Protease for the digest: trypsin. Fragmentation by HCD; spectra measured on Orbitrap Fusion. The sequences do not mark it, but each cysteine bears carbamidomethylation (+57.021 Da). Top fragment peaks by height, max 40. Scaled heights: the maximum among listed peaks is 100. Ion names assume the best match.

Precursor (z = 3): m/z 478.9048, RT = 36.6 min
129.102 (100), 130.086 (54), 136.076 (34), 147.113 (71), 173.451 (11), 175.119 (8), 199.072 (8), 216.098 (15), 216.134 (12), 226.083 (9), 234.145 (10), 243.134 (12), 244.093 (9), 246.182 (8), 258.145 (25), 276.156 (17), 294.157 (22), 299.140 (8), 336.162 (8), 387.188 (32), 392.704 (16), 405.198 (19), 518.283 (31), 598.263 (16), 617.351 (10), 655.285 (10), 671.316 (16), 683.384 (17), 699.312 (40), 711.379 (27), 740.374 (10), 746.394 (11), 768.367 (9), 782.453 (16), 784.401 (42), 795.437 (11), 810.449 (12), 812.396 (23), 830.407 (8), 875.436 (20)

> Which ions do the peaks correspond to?
147.113 → y1 +K
276.156 → y2 +E
405.198 → y3 +E
518.283 → y4 +I
617.351 → y5 +V
746.394 → y6 +E
875.436 → y7 +E
244.093 → b2 +NE
129.102 → y1-H2O
130.086 → y1-NH3
258.145 → y2-H2O
387.188 → y3-H2O
226.083 → b2-H2O
216.098 → a2

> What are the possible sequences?
NETSKEEVIEEK, probability 99%
Probably mixed in: YYRDTLK, 2+, precursor 479.75. Ions: b4 598.263, b5 699.312, y6 795.437, b6 812.396